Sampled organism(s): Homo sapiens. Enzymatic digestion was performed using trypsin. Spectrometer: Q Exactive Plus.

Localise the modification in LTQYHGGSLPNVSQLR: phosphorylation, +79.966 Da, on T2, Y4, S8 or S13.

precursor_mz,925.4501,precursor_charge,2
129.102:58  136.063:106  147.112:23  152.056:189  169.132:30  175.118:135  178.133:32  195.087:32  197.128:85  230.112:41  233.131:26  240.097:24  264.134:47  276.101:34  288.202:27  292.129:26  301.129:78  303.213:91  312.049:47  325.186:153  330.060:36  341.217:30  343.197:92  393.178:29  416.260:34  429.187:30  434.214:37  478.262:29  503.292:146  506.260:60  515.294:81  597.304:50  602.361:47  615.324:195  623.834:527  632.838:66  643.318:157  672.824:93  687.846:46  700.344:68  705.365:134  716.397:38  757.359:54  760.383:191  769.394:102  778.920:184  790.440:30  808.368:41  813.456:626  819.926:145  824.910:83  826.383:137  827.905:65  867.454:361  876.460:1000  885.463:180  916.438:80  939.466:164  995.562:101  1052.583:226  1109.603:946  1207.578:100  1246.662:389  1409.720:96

The modification must be on S8, not on Y4, to fit b5 at 643.318, y12++ at 672.824 and y11 at 1207.578. The evidence from y4 at 503.292, y5 at 602.361 and y7 at 813.456 fits S8 and not S13. Checked against b5 at 643.318, y12++ at 672.824 and y11 at 1207.578: S8 fits, no fit for T2. The modification is placed on S8, which gives LTQYHGGS[Phospho]LPNVSQLR.

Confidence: confident, 99%
Peaks accounted for:
ion	m/z
y1	175.118
y2	288.202
y3	416.260
y4	503.292
y5	602.361
y6	716.397
y7	813.456
y11	1207.578
y12++	672.824
b3	343.197
b4	506.260
b5	643.318
b6	700.344
b7	757.359
y9-H3PO4	995.562
y10-H3PO4	1052.583
y11-H3PO4	1109.603
y12-H3PO4	1246.662
y12-H3PO4++	623.834
y13-H3PO4	1409.720
y13-H3PO4++	705.365
y14-H3PO4++	769.394
y15-H3PO4++	819.926
b2-H2O	197.128
b3-H2O	325.186
b8-H3PO4	826.383
b9-H3PO4	939.466
a4	478.262
a5	615.324
precursor-H3PO4++	876.460
precursor-H2O++	916.438
int(HG)	195.087
int(TQ)	230.112
int(QY-CO)	264.134
int(QY)	292.129
int(YH)	301.129
int(TQY)	393.178
int(QYH)	429.187